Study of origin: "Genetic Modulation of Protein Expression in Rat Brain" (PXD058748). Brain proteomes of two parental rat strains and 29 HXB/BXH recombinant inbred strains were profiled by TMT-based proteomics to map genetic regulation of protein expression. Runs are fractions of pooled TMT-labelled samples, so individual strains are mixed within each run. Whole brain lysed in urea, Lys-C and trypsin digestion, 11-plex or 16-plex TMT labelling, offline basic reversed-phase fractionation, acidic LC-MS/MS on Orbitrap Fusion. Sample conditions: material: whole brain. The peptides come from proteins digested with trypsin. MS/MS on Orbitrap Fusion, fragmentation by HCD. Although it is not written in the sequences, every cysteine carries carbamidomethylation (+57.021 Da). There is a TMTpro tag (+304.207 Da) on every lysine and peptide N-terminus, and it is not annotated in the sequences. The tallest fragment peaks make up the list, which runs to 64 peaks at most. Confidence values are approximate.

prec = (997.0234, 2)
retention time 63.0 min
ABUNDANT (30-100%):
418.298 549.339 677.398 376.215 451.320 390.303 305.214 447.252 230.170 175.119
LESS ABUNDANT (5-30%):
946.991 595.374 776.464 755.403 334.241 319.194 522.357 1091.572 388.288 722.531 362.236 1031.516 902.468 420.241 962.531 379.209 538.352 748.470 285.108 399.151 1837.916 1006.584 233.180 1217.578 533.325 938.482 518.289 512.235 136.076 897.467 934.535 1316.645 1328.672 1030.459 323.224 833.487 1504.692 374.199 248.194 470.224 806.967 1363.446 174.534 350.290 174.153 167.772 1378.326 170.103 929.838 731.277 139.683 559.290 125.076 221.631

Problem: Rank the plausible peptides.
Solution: LMQVGEEFCGSK
Probability correct: 99%

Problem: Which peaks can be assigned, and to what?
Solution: 451.320 -> y1, 538.352 -> y2, 595.374 -> y3, 755.403 -> y4, 902.468 -> y5, 1031.516 -> y6, 1217.578 -> y8, 1316.645 -> y9, 418.298 -> b1, 549.339 -> b2, 677.398 -> b3, 776.464 -> b4, 833.487 -> b5, 962.531 -> b6, 1091.572 -> b7, 390.303 -> a1, 748.470 -> a4, 934.535 -> a6, 305.214 -> tag ion

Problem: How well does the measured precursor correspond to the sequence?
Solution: The calculated m/z equals 997.0226; accordingly, the error equals +0.8 ppm.

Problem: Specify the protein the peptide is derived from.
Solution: Syndetin (Vps50, F1LSG8), residues 422 to 433.

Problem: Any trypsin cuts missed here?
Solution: Missed cleavages: none.